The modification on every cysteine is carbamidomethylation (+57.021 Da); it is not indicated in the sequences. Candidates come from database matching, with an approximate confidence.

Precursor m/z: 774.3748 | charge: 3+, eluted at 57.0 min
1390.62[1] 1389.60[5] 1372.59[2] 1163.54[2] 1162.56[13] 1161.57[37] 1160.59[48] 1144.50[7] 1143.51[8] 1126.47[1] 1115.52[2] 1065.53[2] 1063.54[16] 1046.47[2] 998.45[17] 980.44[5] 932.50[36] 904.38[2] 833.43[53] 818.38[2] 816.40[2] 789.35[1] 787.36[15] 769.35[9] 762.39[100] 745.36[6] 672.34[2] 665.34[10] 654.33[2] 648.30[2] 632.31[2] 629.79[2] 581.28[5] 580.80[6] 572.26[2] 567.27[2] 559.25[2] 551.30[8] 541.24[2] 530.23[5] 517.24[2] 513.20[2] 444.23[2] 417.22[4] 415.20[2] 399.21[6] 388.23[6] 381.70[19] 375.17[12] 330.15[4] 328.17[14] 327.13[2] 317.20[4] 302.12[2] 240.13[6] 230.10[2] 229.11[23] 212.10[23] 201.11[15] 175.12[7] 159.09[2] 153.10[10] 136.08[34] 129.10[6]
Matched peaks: 175.12 (y1), 317.20 (y3), 388.23 (y4), 551.30 (y5), 665.34 (y6), 762.39 (y7), 381.70 (y7(2+)), 833.43 (y8), 417.22 (y8(2+)), 932.50 (y9), 1063.54 (y10), 1160.59 (y11), 580.80 (y11(2+)), 444.23 (b3), 559.25 (b4), 672.34 (b5), 787.36 (b6), 998.45 (b8), 629.79 (b10(2+)), 648.30 (y6-17), 745.36 (y7-17), 816.40 (y8-17), 240.13 (b2-18), 541.24 (b4-18), 654.33 (b5-18), 769.35 (b6-18), 980.44 (b8-18), 1143.51 (b9-18), 1144.50 (b9-17), 572.26 (b9-18(2+)), 1372.59 (b11-17), 212.10 (int. PN), 302.12 (int. WD), 327.13 (int. DPN), 328.17 (int. PMV), 375.17 (int. PNY), 399.21 (int. PMVA), 415.20 (int. WDL), 517.24 (int. PNYAA), 530.23 (int. WDLD), 136.08 (imm Y), 159.09 (imm W)
Best candidate: EKWDLDPNYPMVAPNYAAAR, 0.99
Chemical formula: C105H153N27O31S | Precursor error: +3.4 ppm | Share of listed intensity explained: 78% | Backbone bonds with an ion: 15 of 19 | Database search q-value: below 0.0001 | Protein: Transcriptional regulator (BruAb1_0591, Q57EG5) | Protein positions: 107-126 | Protein's organism: Brucella abortus | Observed mass: 2320.103 Da

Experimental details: The sample originates from Brucella abortus. The sample: strain: 104-M; material: cells. The protease used was trypsin. Instrument = Q Exactive.